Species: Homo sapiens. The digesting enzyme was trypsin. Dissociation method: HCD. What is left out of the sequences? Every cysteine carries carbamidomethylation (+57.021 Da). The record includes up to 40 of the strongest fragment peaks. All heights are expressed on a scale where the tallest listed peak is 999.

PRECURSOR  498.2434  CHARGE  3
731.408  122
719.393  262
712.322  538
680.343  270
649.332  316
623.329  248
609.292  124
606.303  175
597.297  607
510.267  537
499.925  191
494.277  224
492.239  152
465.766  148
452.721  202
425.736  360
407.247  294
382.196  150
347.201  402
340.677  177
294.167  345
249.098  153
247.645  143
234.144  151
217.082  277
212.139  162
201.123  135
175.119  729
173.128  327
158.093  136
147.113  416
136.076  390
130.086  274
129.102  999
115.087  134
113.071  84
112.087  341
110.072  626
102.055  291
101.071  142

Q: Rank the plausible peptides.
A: RHLSEGTN(+0.98)SYATR
Posterior probability: 0.99
Competing matches: n/a

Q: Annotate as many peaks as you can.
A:
175.119: y1
110.072: H immonium
597.297: y5
712.322: y6
510.267: y4
347.201: y3
136.076: Y immonium
294.167: b2
112.087: R-17 immonium
173.128: int(LS-28)
407.247: b3
102.055: E immonium
217.082: int(SE)
680.343: b6
623.329: b5
494.277: b4
340.677: b6^2
606.303: b5-17
492.239: b9^2
382.196: b7-18^2
247.645: b4^2
158.093: y1-17
201.123: int(LS)
609.292: b11^2

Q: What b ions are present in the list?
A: b2, b3, b4, b5, b6, b9 and b11.

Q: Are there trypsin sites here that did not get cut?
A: Yes; the enzyme missed 1, after R1.

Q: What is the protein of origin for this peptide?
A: MORC family CW-type zinc finger protein 3 (MORC3, Q14149), residues 511 to 523.